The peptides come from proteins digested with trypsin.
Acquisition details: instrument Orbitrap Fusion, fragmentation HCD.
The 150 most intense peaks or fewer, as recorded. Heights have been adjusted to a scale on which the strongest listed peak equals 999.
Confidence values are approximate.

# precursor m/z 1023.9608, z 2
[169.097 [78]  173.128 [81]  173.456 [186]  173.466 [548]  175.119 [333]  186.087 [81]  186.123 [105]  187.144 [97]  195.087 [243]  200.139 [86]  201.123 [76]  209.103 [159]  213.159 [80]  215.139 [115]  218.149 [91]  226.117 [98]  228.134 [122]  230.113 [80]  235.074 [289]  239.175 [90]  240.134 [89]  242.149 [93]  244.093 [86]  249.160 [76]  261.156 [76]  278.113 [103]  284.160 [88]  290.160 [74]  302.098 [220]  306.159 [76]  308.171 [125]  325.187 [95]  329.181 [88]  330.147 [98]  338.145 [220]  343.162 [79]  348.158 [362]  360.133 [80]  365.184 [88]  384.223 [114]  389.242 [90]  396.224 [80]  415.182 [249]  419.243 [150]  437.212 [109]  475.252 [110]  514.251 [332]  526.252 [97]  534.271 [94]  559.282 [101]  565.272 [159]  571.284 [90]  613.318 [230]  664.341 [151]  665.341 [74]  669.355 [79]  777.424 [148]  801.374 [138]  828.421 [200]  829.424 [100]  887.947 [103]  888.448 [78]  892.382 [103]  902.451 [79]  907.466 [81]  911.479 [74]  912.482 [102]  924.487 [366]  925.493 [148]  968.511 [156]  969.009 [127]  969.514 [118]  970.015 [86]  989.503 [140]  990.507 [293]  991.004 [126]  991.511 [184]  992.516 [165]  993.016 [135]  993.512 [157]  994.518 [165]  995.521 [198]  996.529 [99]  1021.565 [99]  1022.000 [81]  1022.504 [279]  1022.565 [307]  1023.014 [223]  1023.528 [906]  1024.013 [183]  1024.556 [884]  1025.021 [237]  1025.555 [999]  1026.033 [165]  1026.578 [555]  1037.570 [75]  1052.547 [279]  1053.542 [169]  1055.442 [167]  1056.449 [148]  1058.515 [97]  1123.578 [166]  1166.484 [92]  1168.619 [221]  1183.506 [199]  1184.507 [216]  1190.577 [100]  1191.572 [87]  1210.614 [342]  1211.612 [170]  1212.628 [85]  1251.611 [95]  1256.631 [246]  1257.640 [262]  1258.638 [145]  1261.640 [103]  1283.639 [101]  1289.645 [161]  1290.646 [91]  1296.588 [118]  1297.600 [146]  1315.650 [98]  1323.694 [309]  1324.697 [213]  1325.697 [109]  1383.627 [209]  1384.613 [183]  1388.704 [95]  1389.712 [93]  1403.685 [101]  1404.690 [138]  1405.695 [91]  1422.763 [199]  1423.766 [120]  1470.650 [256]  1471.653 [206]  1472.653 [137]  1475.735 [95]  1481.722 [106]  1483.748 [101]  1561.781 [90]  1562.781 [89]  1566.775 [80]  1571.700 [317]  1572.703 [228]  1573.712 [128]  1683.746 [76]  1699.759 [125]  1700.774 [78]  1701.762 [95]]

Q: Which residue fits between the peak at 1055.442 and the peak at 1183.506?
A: Gap of 128.064 observed, consistent with residue mass 128.059 for glutamine (Q).

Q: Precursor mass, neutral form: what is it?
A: 2045.907 Da, where the mass equals 2 times (m/z − 1.00728).

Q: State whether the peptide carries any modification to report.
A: Yes, this peptide carries oxidation on M1.

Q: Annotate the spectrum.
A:
175.119  y_1 +R
306.159  y_2 +M
419.243  y_3 +L
534.271  y_4 +D
892.382  y_7 +END
1055.442  y_8 +Y
1183.506  y_9 +Q
1296.588  y_10 +I
1383.627  y_11 +S
1470.650  y_12 +S
1571.700  y_13 +T
1699.759  y_14 +Q
235.074  b_2 +M(ox)S
348.158  b_3 +I
1166.484  y_9-NH3
284.160  b_3-CH4SO
330.147  b_3-H2O
1056.449  y_8 isotope
1184.507  y_9 isotope
1297.600  y_10 isotope
1471.653  y_12 isotope
1472.653  y_12 2nd isotope
1572.703  y_13 isotope
1573.712  y_13 2nd isotope
1700.774  y_14 isotope

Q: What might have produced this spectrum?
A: M(ox)SIQTSSIQYENDDLMR
How sure: firm

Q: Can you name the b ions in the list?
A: b2 and b3.

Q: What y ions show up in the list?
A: y1, y2, y3, y4, y7, y8, y9, y10, y11, y12, y13 and y14.

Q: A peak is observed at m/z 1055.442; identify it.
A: The peak at m/z 1055.442 is assigned to y_8, which represents the last 8 residues (YENDDLMR), charge 1+.